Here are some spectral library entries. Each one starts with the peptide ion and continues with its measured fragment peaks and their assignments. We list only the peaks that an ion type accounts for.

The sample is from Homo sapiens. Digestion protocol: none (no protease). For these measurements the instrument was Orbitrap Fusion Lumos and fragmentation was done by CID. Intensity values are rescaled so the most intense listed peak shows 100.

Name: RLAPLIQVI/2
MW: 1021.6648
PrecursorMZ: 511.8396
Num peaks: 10
231.171 6 y2
341.232 4 b3
359.229 5 y3
396.759 8 b7^2
446.293 100 b8^2
551.367 2 b5
664.452 9 b6
682.452 6 y6
792.512 23 b7
891.580 4 b8
Posterior probability: 99%

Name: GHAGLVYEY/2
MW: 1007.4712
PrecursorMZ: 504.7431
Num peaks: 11
182.082 27 y1
293.114 27 y2-H2O
311.124 6 y2
414.207 16 b8^2
436.231 6 b5
456.178 4 y3-H2O
474.188 21 y3
535.300 38 b6
573.257 4 y4
698.364 34 b7
827.407 100 b8
Posterior probability: 99%

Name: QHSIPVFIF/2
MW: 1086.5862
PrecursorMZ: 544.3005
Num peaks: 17
166.086 2 y1
261.158 2 y2-H2O
279.169 9 y2
396.213 2 b7-H2O^2
405.218 7 b7^2
426.237 4 y3
448.229 4 b4-H2O
452.754 27 b8-H2O^2
461.760 100 b8^2
466.240 7 b4
622.359 11 y5
662.361 6 b6
791.417 2 b7-H2O
792.406 3 b7-NH3
809.429 30 b7
905.489 2 b8-NH3
922.513 16 b8
Posterior probability: 99%

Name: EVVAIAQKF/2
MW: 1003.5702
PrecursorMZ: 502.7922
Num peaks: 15
166.086 14 y1
294.181 35 y2
310.176 19 b3-H2O
328.197 14 AQK internal
381.212 100 b4-H2O
420.253 13 b8^2
422.239 12 y3
512.309 11 b5
565.332 22 b6-H2O
606.363 24 y5
677.398 30 y6
693.394 12 b7-H2O
711.402 16 b7
776.460 20 y7
839.497 31 b8
Posterior probability: 99%

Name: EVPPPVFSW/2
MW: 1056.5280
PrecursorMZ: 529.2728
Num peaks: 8
205.098 52 y1
292.130 59 y2
439.199 50 y3
601.333 22 b6-H2O
619.346 47 b6
766.415 75 b7
829.427 64 y7
853.449 100 b8
Posterior probability: 99%

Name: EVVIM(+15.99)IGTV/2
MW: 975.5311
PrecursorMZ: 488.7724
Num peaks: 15
276.154 40 y3
310.175 19 b3-H2O
371.227 24 y4-H2O
389.237 53 y4
423.259 67 b4-H2O
441.270 21 b4
518.263 96 y5-H2O
536.273 44 y5
570.294 21 b5-H2O
588.305 60 b5
631.348 50 y6-H2O
649.358 22 y6
701.388 100 b6
730.415 22 y7-H2O
859.458 58 b8
Posterior probability: 99%